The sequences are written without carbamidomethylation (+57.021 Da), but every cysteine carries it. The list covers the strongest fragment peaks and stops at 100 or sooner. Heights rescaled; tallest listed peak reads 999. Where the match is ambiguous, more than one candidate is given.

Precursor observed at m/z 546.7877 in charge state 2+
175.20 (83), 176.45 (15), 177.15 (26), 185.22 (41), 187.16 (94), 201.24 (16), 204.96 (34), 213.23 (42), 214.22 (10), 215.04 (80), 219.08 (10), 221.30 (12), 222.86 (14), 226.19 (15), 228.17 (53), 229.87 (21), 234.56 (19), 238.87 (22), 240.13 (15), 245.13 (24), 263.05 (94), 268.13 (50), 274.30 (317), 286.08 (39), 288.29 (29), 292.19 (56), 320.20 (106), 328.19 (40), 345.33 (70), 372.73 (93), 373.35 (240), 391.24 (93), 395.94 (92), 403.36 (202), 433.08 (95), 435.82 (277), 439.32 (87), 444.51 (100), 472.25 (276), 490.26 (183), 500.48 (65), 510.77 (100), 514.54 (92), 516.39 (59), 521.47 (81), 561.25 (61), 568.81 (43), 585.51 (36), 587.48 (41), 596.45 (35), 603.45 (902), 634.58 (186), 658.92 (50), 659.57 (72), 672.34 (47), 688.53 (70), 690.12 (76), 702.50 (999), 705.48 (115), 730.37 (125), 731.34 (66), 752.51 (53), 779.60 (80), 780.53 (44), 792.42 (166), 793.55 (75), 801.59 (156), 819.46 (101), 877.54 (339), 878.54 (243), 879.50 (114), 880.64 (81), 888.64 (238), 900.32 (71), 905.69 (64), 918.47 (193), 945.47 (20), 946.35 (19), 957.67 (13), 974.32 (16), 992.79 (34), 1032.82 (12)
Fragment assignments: 175.20 (y1 +R), 274.30 (y2 +V), 403.36 (y3 +E), 603.45 (y5 +AE), 702.50 (y6 +V), 801.59 (y7 +V), 888.64 (y8 +S), 292.19 (b3 +GFS), 391.24 (b4 +V), 490.26 (b5 +V), 819.46 (b8 +AEE), 918.47 (b9 +V), 187.16 (b2-H2O), 373.35 (b4-H2O), 672.34 (b7-H2O), 177.15 (a2)
Candidate: GFSVVAEEVR 99%
Modified residues: none
Backbone bonds with an ion: 7 of 9
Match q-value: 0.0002
Residues whose order the peaks leave open: G1-F2, A6-E7

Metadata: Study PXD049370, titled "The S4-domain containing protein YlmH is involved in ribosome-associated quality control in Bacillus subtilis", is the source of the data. Organism(s): Bacillus subtilis subsp. subtilis str. 168. Recorded for this sample: strain: 168; material: cells; medium: LB; extract: anti-FLAG affinity pull-down, in-gel tryptic digest. The digest was prepared with trypsin. The experiment used Q Exactive Plus as its mass spectrometer. Expect fragment mass errors of up to 0.5 m/z.